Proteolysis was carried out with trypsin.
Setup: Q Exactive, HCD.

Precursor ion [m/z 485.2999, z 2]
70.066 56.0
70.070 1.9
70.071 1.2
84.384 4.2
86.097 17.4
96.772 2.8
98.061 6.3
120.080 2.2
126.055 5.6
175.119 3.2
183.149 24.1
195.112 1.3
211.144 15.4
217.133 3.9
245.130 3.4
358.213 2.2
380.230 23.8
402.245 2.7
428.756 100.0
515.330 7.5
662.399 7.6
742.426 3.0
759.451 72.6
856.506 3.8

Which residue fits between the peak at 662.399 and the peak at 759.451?
They sit 97.052 apart, and that matches proline (P) (residue mass 97.053).

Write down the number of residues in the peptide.
The peptide is 8 residues long.

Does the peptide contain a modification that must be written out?
Negative.

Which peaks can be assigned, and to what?
y7(2+) at 428.76; y6 at 759.45; Imm-P at 70.07; a2 at 183.15; y6(2+) at 380.23; Imm-L/I at 86.10; b2 at 211.14; y5 at 662.40; y4 at 515.33; internal PF-CO at 217.13; y7 at 856.51; internal PF at 245.13; y1 at 175.12; y6-NH3 at 742.43; y3 at 402.25; Imm-F at 120.08; internal PFL at 358.21; internal PP at 195.11

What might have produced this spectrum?
  IPPFLINR, 0.99

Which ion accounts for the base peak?
What appears at m/z 428.756 is y7(2+), namely the last 7 residues (PPFLINR), charge 2+.

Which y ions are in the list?
y1, y3, y4, y5, y6 and y7.

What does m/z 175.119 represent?
For m/z 175.119, the assignment is y1: the last residue (R), charge 1+.